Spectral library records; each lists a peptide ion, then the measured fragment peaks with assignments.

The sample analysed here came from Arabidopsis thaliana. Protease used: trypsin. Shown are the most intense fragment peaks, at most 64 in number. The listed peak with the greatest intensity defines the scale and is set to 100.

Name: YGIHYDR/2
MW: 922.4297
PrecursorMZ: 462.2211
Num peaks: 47
140.1902 4
142.9026 2
143.1186 4
147.1129 6
148.0755 2
157.1343 3
166.0606 5
166.7169 2
171.9771 2
175.1185 37 y1
179.9305 2
193.0983 4 a2
195.4758 2
207.1115 3
221.0923 14 b2
237.1354 5
243.2709 3
249.4048 3
251.1502 5 int IH
260.1960 4
273.1345 4 int HY-CO
290.1471 6 y2
295.6373 100 y4(2+)
301.1297 3 int HY
308.1701 4 int GIH
338.1819 16
359.0270 17
363.1724 5
380.6918 34 y6(2+)
405.7490 15
413.2176 15
421.7391 4
429.0898 4
436.1850 5 y3-NH3
443.2436 7
444.2307 3
453.2085 73 y3
457.2944 5
474.2857 4
524.2476 9
581.6748 5
590.2643 89 y4
639.2776 16
697.3280 6
703.3500 7 y5
760.3732 33 y6
810.3702 7
Match confidence: 99%

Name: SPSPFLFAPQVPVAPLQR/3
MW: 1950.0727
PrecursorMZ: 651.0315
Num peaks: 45
147.0655 1
169.1334 11 int VP-CO
175.1137 4
177.1119 4
185.0916 2 b2
197.1284 8 int VP
199.1238 1
217.1336 2 int PF-CO
221.1383 1
226.1183 16 int PQ
245.1287 3 int PF
268.1646 4 int PVA
272.1229 1 b3
297.1559 1 int APQ
308.9865 1
325.1868 2 int PQV
339.2024 1 int PLQ
353.6911 1
358.2118 4 int PFL
390.7396 23 y7(2+)
424.2208 2
494.6316 1
496.2889 3 y4-NH3
497.2314 1
513.3129 16 y4
516.2512 1 b5
542.2938 2 int PSPFL
567.3257 2 y5-NH3
576.3151 2 int PFLFA
584.3525 23 y5
592.3098 2
629.3273 4 b6
683.4171 9 y6
689.3655 2 int PSPFLF
760.4045 2
763.4487 2 y7-NH3
776.3998 8 b7
780.4730 100 y7
829.4252 8 b8-H2O
847.4351 20 b8
879.5384 5 y8
944.7870 2
1072.5425 10 b10
1171.6178 3 b11
1286.1726 2
Match confidence: 99%

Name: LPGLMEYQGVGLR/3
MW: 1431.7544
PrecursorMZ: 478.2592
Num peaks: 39
143.1179 3
155.0815 9 int PG
158.0931 5 y1-NH3
165.0910 4
169.3353 5
171.1000 3
175.1193 15 y1
268.1635 19 b3
285.0105 5
288.2030 7 y2
299.0600 5
306.1856 8
318.9153 4
323.2037 4
327.2025 4 int GVGL
328.1982 7 y3-NH3
331.2121 22
332.1961 16
338.9142 4
345.2248 45 y3
353.2563 10 a4
381.2518 7 b4
399.2101 12
433.2836 8
438.6999 6
444.2932 18 y4
458.3797 5
484.2947 7 a5
501.3140 100 y5
512.2900 8 b5
528.2488 17 int PGLME
612.3433 36 y6-NH3
629.3740 25 y6
641.3351 33 b6
776.3978 8 a7
804.4019 12 b7
821.4258 8
957.1134 6
997.4343 6
Match confidence: 99%

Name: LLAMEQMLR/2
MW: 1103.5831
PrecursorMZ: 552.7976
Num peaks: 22
147.1126 1
175.1178 5 y1
185.1280 1 int LA
197.1275 1
199.1798 30 a2
215.1386 2
227.1746 20 b2
243.1331 2
260.1953 1
298.2110 6 b3
389.1464 1 int MEQ
419.2407 1 y3
542.8121 1
547.2997 7 y4
676.3420 19 y5
713.4401 1
746.4543 2
807.3824 26 y6
843.4665 8
863.4918 2
878.4180 100 y7
991.5075 13 y8
Match confidence: 99%